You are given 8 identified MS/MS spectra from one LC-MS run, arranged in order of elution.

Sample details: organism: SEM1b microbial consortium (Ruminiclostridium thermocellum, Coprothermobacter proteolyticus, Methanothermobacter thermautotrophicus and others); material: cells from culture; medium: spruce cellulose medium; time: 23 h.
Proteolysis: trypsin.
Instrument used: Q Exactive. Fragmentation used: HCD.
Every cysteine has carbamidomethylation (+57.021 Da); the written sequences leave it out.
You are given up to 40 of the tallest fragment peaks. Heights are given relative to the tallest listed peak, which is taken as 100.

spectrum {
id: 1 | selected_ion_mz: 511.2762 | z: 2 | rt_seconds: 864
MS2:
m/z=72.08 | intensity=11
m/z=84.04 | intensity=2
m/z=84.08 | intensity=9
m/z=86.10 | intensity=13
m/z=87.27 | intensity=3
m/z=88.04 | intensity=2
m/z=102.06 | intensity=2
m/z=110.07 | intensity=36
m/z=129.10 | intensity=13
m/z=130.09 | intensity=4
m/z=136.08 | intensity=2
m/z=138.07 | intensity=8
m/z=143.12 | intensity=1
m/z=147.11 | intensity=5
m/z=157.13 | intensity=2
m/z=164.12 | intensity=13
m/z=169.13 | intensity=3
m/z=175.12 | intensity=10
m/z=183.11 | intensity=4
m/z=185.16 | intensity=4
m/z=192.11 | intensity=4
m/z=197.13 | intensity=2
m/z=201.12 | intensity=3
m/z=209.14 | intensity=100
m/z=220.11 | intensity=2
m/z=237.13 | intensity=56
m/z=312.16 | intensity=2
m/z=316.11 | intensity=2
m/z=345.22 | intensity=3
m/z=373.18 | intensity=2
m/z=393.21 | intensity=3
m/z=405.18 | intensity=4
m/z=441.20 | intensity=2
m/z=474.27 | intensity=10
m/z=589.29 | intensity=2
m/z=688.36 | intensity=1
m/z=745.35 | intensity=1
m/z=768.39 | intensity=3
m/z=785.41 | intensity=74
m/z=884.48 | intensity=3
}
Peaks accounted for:
72.08 V immonium
84.04 E-H2O immonium
88.04 D immonium
102.06 E immonium
110.07 H immonium
169.13 VP-CO internal
175.12 y1
197.13 VP internal
209.14 a2
237.13 b2
312.16 PVD internal
316.11 DEA internal
345.22 y3
393.21 y7^2+
441.20 PVDE internal
474.27 y4
589.29 y5
688.36 y6
768.39 y7-NH3
785.41 y7
884.48 y8
Putative IDs:
1. HVPVDEAVR | almost certain
Chemical formula: C44H72N14O14
Error: +2.5 ppm
Share of listed intensity explained: 77%

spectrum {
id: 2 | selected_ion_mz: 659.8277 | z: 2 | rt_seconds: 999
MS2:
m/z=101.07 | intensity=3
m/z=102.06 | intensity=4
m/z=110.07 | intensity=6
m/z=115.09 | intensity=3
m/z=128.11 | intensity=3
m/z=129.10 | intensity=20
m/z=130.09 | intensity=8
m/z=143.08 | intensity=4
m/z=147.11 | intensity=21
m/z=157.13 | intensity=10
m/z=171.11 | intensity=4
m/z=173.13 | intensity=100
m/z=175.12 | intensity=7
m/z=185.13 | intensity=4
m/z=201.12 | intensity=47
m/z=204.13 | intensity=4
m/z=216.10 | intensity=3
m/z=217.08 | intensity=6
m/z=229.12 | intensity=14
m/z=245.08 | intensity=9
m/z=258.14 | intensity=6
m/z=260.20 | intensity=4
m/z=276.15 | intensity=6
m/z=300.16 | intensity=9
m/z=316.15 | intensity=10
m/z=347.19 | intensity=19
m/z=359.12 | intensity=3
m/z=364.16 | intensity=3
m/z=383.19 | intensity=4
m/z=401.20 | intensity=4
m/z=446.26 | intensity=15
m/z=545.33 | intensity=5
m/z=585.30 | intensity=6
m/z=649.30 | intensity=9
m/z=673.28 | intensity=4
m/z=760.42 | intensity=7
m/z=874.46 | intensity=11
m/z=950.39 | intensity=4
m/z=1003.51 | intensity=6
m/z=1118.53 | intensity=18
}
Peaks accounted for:
101.07 Q immonium
102.06 E immonium
129.10 y1-H2O
130.09 y1-NH3
147.11 y1
171.11 VA internal
173.13 a2
201.12 b2
216.10 SQ internal
217.08 DE-CO internal
229.12 LD internal
245.08 DE internal
258.14 y2-H2O
276.15 y2
300.16 VAE internal
316.15 b3
347.19 y3
359.12 DEN internal
446.26 y4
545.33 y5
760.42 y7
874.46 y8
1003.51 y9
1118.53 y10
Putative IDs:
1. SLDENSQVVAEK | almost certain
Chemical formula: C54H91N15O23
Error: -0.3 ppm
Share of listed intensity explained: 82%

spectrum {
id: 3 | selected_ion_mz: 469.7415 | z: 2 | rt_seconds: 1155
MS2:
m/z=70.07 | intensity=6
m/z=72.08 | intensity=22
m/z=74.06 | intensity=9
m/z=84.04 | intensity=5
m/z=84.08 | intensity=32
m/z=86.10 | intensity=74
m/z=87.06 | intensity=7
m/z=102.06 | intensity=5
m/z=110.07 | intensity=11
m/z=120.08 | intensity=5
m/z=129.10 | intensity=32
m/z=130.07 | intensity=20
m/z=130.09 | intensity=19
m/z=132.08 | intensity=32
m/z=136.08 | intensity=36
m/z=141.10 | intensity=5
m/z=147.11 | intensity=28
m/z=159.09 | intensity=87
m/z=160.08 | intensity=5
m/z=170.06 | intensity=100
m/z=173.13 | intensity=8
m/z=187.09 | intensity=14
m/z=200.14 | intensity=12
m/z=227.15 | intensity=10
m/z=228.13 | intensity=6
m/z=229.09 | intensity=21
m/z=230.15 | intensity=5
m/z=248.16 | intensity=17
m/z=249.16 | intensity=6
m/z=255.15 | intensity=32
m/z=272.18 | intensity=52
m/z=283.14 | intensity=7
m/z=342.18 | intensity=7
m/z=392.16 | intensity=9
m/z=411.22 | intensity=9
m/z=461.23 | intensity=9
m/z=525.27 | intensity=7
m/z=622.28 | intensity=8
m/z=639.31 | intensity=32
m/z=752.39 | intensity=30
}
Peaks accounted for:
74.06 T immonium
84.08 K-NH3 immonium
86.10 L/I immonium
87.06 N immonium
129.10 y1-H2O
130.09 y1-NH3
136.08 Y immonium
147.11 y1
159.09 W immonium
228.13 IN internal
229.09 NN internal
230.15 y2-H2O
248.16 y2
272.18 a2
342.18 INN internal
392.16 NNY internal
411.22 y3
461.23 prec-NH3^2+
525.27 y4
622.28 y5-NH3
639.31 y5
752.39 y6
Putative IDs:
1. WINNYTK | almost certain
Chemical formula: C44H63N11O12
Error: +2.9 ppm
Share of listed intensity explained: 64%

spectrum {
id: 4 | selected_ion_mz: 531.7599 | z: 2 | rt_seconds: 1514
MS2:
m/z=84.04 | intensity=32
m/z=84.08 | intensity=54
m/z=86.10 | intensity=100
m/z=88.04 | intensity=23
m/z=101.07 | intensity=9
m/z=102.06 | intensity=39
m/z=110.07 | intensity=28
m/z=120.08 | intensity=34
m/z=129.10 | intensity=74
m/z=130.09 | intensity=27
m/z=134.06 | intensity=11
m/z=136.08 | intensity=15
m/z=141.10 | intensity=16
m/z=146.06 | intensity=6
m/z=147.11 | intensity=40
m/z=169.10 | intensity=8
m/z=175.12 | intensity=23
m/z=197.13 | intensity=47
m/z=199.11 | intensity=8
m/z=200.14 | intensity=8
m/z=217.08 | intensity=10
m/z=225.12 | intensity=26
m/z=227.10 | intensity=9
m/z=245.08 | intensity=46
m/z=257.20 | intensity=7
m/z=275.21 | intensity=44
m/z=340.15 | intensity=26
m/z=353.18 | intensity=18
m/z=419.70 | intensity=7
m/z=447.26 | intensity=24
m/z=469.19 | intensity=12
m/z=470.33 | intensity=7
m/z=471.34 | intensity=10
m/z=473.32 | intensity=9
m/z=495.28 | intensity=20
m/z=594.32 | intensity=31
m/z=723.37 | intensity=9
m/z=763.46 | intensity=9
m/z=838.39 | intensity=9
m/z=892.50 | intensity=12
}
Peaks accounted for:
84.04 a1
84.08 K-NH3 immonium
86.10 L/I immonium
88.04 D immonium
101.07 Q immonium
102.06 E immonium
120.08 F immonium
129.10 y1-H2O
130.09 y1-NH3
147.11 y1
197.13 a2
217.08 DE-CO internal
225.12 b2
245.08 DE internal
257.20 y2-H2O
275.21 y2
340.15 b3
353.18 y6-H2O^2+
419.70 y7^2+
447.26 y4
469.19 b4
594.32 y5
723.37 y6
838.39 y7
Putative IDs:
1. [Gln->pyro-Glu]-QLDEFGDKK | almost certain
Chemical formula: C47H71N11O17
Error: +2.2 ppm
Share of listed intensity explained: 79%

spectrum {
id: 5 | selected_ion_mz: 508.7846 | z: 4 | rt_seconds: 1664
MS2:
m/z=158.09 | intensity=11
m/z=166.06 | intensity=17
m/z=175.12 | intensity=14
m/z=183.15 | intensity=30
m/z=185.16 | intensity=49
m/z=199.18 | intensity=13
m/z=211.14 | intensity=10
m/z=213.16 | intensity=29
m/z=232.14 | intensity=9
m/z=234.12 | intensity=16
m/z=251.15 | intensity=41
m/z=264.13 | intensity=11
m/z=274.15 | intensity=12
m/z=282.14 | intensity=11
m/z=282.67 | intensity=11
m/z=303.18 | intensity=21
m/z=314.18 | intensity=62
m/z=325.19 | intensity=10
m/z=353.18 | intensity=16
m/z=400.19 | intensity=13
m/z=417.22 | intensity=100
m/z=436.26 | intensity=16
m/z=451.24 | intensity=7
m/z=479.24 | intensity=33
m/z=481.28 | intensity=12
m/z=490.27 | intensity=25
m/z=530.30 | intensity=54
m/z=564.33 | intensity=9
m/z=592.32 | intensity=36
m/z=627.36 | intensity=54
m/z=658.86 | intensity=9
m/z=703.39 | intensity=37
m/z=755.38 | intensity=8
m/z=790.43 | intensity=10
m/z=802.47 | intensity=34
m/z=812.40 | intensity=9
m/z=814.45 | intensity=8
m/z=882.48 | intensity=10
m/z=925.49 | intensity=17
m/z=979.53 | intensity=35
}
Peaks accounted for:
158.09 y1-NH3
175.12 y1
183.15 PL-CO internal
211.14 PL internal
232.14 y2
251.15 b2
264.13 PPS-H2O internal
282.14 PPS internal
303.18 y3
314.18 y6^2+
325.19 PLN internal
353.18 PPSA internal
400.19 y4-NH3
417.22 y4
451.24 a5
479.24 b5
490.27 y10^2+
530.30 y5
564.33 a6
592.32 b6
627.36 y6
658.86 b13-H2O^2+
703.39 b14^2+
755.38 b7
812.40 b8
882.48 y9
925.49 b9
979.53 y10
Putative IDs:
1. IHGNGLYGLKPPSAPLNAGR | almost certain
Chemical formula: C91H146N28O25
Error: +3.9 ppm
Share of listed intensity explained: 76%

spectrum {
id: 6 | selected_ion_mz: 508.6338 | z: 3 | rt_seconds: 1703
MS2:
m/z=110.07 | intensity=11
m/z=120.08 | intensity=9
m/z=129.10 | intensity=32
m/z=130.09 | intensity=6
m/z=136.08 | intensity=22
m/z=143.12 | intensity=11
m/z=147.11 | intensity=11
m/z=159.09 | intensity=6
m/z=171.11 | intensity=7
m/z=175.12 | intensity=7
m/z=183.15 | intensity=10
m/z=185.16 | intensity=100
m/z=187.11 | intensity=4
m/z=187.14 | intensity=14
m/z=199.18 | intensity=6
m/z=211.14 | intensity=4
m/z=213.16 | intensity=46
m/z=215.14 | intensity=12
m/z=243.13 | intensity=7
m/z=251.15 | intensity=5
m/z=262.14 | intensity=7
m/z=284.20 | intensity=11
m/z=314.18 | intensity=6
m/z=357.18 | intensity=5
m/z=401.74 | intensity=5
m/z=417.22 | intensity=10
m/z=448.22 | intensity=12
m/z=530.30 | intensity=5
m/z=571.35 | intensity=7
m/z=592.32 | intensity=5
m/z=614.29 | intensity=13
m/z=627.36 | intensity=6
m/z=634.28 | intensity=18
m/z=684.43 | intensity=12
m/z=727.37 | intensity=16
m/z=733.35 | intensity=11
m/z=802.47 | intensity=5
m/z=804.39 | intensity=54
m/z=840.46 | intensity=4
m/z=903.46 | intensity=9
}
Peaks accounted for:
110.07 H immonium
129.10 y1-H2O
130.09 y1-NH3
147.11 y1
211.14 b2-NH3
571.35 b5
614.29 y5
684.43 b6
727.37 y6
840.46 y7
Putative IDs:
1. KVTLELILSNHEK | highly likely
Chemical formula: C68H118N18O21
Error: +5.0 ppm
Share of listed intensity explained: 21%
Apparently also in the isolation window: IHGNGLYGLKPPSAPLNAGR (4+), giving y1 175.12, b2 251.15, y4 417.22, y5 530.30, b6 592.32, y6 627.36

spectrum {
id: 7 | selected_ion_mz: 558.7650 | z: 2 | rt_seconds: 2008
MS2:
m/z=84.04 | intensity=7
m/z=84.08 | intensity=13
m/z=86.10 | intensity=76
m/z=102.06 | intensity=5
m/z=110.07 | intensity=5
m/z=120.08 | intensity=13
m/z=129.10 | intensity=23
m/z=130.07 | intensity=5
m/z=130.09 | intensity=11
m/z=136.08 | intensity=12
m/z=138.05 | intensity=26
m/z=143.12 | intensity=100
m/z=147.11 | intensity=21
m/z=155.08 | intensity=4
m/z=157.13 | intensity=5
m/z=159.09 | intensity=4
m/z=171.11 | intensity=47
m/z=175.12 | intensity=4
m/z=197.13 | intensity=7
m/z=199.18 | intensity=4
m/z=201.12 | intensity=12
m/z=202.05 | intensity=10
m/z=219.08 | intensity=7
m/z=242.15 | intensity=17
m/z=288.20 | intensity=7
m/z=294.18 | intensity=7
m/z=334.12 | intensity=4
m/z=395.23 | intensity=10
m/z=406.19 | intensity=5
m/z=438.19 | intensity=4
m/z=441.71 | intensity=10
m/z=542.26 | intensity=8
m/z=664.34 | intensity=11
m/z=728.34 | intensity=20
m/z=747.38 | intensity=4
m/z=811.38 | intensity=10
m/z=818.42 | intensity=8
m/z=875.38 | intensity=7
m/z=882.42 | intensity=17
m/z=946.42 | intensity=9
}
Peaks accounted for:
84.08 K-NH3 immonium
86.10 L/I immonium
120.08 F immonium
129.10 y1-H2O
130.09 y1-NH3
143.12 a2
147.11 y1
159.09 W immonium
171.11 b2
201.12 LS internal
219.08 SM internal
294.18 y2
334.12 WM[Oxidation] internal
395.23 y3
542.26 y4
664.34 y5-CH4SO
728.34 y5
882.42 y7-CH4SO
946.42 y7
Putative IDs:
1. GLSMWM[Oxidation]TFK | almost certain
Chemical formula: C51H77N11O13S2
Error: +1.0 ppm
Share of listed intensity explained: 71%

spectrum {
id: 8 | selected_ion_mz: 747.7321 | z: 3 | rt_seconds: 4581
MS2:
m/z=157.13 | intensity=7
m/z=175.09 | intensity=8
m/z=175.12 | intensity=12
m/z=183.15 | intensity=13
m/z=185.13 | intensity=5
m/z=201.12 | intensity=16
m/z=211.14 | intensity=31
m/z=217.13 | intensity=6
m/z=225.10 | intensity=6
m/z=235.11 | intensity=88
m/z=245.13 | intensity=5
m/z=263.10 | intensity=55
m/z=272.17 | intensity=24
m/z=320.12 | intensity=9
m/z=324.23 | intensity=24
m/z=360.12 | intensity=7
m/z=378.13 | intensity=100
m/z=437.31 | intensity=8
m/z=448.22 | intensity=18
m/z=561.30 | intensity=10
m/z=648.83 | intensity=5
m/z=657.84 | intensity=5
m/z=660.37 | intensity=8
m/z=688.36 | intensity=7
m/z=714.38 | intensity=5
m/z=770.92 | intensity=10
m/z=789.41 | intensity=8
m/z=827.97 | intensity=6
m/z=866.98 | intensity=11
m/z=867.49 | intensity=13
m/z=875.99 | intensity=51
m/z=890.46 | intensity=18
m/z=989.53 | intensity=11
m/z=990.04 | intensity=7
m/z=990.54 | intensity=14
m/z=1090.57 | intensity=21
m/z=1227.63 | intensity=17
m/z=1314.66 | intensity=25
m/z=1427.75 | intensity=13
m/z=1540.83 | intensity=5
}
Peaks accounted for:
175.12 y1
183.15 IP-CO internal
201.12 LS internal
211.14 IP internal
225.10 SH internal
235.11 a2
263.10 b2
324.23 IPL internal
360.12 b3-H2O
378.13 b3
437.31 IPLL internal
448.22 y4
561.30 y5
648.83 y12-H2O^2+
657.84 y12^2+
660.37 y6
714.38 y13^2+
770.92 y14^2+
789.41 y7
866.98 y16-H2O^2+
867.49 y16-H2O^2+ 13C
875.99 y16^2+
890.46 y8
989.53 y9
990.04 y18^2+
990.54 y18^2+ 13C
1090.57 y10
1227.63 y11
1314.66 y12
1427.75 y13
1540.83 y14
Putative IDs:
1. DFDIPLLLSHTVTEVLGSER | almost certain
Chemical formula: C100H161N25O33
Error: +2.5 ppm
Share of listed intensity explained: 89%